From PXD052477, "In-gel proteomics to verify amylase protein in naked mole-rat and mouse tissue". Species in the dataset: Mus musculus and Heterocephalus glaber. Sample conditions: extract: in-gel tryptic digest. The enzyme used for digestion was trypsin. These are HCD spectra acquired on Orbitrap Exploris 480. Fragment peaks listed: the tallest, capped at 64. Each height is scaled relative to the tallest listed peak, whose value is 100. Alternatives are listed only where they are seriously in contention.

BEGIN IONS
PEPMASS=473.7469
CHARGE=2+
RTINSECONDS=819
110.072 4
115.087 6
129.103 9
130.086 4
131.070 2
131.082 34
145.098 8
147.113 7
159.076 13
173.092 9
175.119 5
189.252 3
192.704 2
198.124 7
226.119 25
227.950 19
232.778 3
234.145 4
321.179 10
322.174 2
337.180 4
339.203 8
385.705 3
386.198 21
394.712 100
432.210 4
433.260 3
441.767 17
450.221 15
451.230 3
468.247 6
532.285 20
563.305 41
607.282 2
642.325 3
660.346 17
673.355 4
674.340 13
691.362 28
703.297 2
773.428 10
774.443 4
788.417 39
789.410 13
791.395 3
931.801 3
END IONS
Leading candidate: SAPQIESSK - confident
Mods: none
Chemical formula: C39H67N11O16
Mass error: +2.7 ppm
Bonds covered: 7 of 8
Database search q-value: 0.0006
Observed mass: 945.479 Da
Fragment annotation: 129.103 -> y1-H2O, 130.086 -> y1-NH3, 131.082 -> a2, 147.113 -> y1, 159.076 -> b2, 198.124 -> int(PQ-CO), 226.119 -> int(PQ), 234.145 -> y2, 321.179 -> y3, 337.180 -> y6-H2O++, 339.203 -> int(PQI), 385.705 -> y7-H2O++, 386.198 -> y7-NH3++, 394.712 -> y7++, 432.210 -> y4-H2O, 450.221 -> y4, 468.247 -> int(PQIE), 563.305 -> y5, 673.355 -> y6-H2O, 674.340 -> y6-NH3, 691.362 -> y6, 788.417 -> y7